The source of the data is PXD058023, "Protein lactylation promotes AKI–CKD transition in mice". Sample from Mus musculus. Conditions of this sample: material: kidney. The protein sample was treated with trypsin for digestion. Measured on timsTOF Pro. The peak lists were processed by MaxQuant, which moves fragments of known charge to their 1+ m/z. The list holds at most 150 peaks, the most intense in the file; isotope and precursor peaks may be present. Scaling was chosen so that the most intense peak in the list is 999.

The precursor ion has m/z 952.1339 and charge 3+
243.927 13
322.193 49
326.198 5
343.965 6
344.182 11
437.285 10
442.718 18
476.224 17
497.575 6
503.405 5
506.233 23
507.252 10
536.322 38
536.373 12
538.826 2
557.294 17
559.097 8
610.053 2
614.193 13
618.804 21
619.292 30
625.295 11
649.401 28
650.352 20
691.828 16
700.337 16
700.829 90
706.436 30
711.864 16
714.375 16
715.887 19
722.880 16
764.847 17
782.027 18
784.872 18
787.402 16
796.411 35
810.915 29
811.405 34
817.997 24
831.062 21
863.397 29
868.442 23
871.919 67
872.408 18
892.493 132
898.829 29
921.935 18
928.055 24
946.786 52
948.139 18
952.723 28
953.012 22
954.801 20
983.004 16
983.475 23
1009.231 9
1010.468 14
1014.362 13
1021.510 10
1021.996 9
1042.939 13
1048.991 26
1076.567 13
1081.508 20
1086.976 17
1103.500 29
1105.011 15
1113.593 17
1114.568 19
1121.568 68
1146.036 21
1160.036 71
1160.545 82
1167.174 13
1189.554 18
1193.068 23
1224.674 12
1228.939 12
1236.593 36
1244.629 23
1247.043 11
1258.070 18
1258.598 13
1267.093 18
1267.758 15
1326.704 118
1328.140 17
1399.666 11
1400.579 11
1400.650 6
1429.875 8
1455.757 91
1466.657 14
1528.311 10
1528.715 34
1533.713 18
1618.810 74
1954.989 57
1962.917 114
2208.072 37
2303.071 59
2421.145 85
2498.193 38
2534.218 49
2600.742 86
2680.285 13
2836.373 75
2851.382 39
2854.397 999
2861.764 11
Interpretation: FAHTNIESLVK(+86.04)EYDDNGEGITIFR
Match confidence: high, 90%
Alternative assignments: none in contention
Calculated monoisotopic mass: 2853.3821 Da | Mass error: -0.8 ppm | Intensity explained: 57% | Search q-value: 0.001 | Species: Mus musculus | Order not shown by the fragments: F1-E7, D15-N16, T21-I22
Peaks accounted for: [(322.193, "y2"), (507.252, "b9^2"), (536.322, "y4"), (618.804, "y11^2"), (649.401, "y5"), (691.828, "y12-NH3^2"), (700.337, "y12^2"), (706.436, "y6"), (764.847, "y13^2"), (863.397, "y14-NH3^2"), (871.919, "y14^2"), (892.493, "y8"), (1010.468, "b17^2"), (1021.510, "y17^2"), (1103.500, "b19^2"), (1121.568, "y10"), (1160.036, "b20^2"), (1160.545, "b20^2 isotope"), (1236.593, "y11"), (1258.598, "b22-NH3^2"), (1267.093, "b22^2"), (1326.704, "b11"), (1399.666, "y12"), (1455.757, "b12"), (1528.715, "y13"), (1618.810, "b13"), (1954.989, "y16"), (1962.917, "b16"), (2680.285, "b23"), (2854.397, "p")]